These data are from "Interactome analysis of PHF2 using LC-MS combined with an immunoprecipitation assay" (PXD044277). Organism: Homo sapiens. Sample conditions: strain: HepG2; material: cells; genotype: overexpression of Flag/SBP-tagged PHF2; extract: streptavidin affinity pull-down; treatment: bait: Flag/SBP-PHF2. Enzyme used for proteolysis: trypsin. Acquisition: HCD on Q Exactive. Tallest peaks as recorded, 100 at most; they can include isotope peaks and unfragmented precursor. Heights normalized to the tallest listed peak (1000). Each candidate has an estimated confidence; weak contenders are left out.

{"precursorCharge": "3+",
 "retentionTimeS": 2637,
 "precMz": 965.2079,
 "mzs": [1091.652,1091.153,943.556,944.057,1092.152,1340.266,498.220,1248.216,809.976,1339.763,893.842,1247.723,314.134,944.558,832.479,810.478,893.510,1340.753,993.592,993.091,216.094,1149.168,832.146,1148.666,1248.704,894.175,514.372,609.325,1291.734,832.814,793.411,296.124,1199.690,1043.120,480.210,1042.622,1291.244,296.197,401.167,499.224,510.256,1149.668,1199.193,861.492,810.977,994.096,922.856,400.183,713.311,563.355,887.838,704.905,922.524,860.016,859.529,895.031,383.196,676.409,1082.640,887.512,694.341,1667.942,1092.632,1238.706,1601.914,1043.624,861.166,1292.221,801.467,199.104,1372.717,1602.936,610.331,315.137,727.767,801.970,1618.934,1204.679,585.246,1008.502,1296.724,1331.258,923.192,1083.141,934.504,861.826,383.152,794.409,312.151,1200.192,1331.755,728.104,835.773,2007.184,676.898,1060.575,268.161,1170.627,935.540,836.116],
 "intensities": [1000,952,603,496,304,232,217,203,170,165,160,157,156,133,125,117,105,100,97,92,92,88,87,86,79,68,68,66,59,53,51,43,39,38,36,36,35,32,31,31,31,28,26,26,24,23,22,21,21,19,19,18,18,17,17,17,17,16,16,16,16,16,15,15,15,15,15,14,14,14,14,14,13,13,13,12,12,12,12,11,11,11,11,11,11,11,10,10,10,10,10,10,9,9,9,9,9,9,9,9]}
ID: [+57.0215]-ASPSPTDPVVPAVPIGPPPAGFRDILLR, 0.65; something else, 0.35
Measured neutral mass: 2892.602 Da
Peak assignments: 1091.652 (y(21) 2+ isotope), 1091.153 (y(21) 2+), 943.556 (y(18) 2+), 944.057 (y(18) 2+ isotope), 1092.152 (y(21) 2+ 2nd isotope), 1340.266 (y(26) 2+ isotope), 498.220 (internal-PSPTD), 1248.216 (y(24) 2+ isotope), 809.976 (y(15) 2+), 1339.763 (y(26) 2+), 893.842 (y(26) 3+ isotope), 1247.723 (y(24) 2+), 314.134 (internal-PTD), 944.558 (y(18) 2+ 2nd isotope), 810.478 (y(15) 2+ isotope), 893.510 (y(26) 3+), 993.592 (y(19) 2+ isotope), 993.091 (y(19) 2+), 216.094 (b(2)), 1149.168 (y(22) 2+ isotope), 1148.666 (y(22) 2+), 894.175 (y(26) 3+ 2nd isotope), 514.372 (y(4)), 609.325 (internal-PTDPVV), 296.124 (internal-PTD-H2O), 1199.690 (y(23) 2+ isotope), 1043.120 (y(20) 2+ isotope), 1042.622 (y(20) 2+), 1291.244 (y(25) 2+), 296.197 (internal-PVV), 401.167 (internal-SPTD), 499.224 (internal-PSPTD isotope), 510.256 (internal-PTDPV), 1149.668 (y(22) 2+ 2nd isotope), 1199.193 (y(23) 2+), 810.977 (y(15) 2+ 2nd isotope), 994.096 (y(19) 2+ 2nd isotope), 922.856 (y(27) 3+ isotope), 400.183 (b(4)), 713.311 (b(7)), 563.355 (internal-PVVPAV), 704.905 (y(13) 2+), 922.524 (y(27) 3+), 895.031 (y(17) 2+), 383.196 (internal-PSPT), 1082.640 (y(21)-NH3 2+), 1238.706 (y(24)-H2O 2+), 1601.914 (y(15)-NH3), 1043.624 (y(20) 2+ 2nd isotope), 801.467 (y(15)-NH3 2+), 1372.717 (b(14)), 610.331 (internal-PTDPVV isotope), 315.137 (internal-PTD isotope), 801.970 (y(15)-NH3 2+ isotope), 1618.934 (y(15)), 1008.502 (b(10)), 923.192 (y(27) 3+ 2nd isotope), 1083.141 (y(21)-NH3 2+ isotope), 1200.192 (y(23) 2+ 2nd isotope)